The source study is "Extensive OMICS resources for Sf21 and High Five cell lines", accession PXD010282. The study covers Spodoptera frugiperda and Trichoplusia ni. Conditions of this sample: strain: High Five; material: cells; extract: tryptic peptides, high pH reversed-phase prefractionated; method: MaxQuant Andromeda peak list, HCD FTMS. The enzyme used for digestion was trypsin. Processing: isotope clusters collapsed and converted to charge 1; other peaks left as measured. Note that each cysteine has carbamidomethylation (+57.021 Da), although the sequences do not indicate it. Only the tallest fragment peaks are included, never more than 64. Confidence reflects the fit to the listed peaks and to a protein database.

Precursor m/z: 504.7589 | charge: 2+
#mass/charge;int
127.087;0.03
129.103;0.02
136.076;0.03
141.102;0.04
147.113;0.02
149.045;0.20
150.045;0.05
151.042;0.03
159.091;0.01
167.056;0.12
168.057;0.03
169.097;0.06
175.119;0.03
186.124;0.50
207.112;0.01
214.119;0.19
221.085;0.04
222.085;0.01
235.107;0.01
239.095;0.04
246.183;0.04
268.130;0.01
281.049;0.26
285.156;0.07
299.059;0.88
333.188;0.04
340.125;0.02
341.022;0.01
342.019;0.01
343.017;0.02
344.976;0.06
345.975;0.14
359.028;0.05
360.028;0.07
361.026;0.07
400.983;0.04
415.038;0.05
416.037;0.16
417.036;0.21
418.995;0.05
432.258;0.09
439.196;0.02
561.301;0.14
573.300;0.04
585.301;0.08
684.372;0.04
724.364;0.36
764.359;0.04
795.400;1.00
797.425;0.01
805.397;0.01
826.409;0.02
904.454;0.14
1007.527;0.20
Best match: NVAYEVASR
Confidence: confident, 99%
Also possible: nothing close
Modified residues: none
Formula: C43H69N13O15
Monoisotopic mass: 1007.5036 Da
Explained intensity: 42%
Cleavages seen: 6 of 8
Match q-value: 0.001
Peak annotations: Y immonium (136.076), y1 (175.119), a2 (186.124), int. AY-CO (207.112), b2 (214.119), int. AY (235.107), b3-NH3 (268.130), b3 (285.156), y3 (333.188), y4 (432.258), y5 (561.301), y6 (724.364), y7 (795.400)